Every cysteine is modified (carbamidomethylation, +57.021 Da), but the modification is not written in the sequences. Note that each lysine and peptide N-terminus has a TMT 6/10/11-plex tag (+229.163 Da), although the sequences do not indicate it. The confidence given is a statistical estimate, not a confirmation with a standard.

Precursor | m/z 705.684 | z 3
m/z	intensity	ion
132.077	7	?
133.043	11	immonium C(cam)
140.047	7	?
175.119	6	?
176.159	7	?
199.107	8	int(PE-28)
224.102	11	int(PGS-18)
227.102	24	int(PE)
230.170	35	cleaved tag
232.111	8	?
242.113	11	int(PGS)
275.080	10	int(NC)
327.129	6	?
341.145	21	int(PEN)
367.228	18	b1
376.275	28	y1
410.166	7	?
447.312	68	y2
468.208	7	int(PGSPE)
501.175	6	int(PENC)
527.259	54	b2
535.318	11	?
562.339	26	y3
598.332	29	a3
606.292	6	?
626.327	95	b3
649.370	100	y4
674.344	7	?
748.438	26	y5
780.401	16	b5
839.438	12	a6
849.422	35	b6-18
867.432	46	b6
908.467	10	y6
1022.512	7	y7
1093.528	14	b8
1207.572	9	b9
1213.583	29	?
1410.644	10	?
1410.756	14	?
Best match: HCVPGSPENCVSDAK - secure
Monoisotopic mass: 2114.0291 Da
Share of listed intensity explained: 86%
Bond coverage: 12 of 14
From protein: EGF-like domain-containing protein (NEMVEDRAFT_v1g232062, A7RNR1)
Protein positions: 134-148
Organism: Nematostella vectensis
Neutral mass: 2114.030 Da
Order taken from the database: P4-G5, P7-E8

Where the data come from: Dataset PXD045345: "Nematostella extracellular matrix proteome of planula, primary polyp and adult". The biological source of the sample is Nematostella vectensis. Conditions of this sample: material: decellularized mesoglea (extracellular matrix). Digestion of the proteins employed trypsin. Spectra from Q Exactive.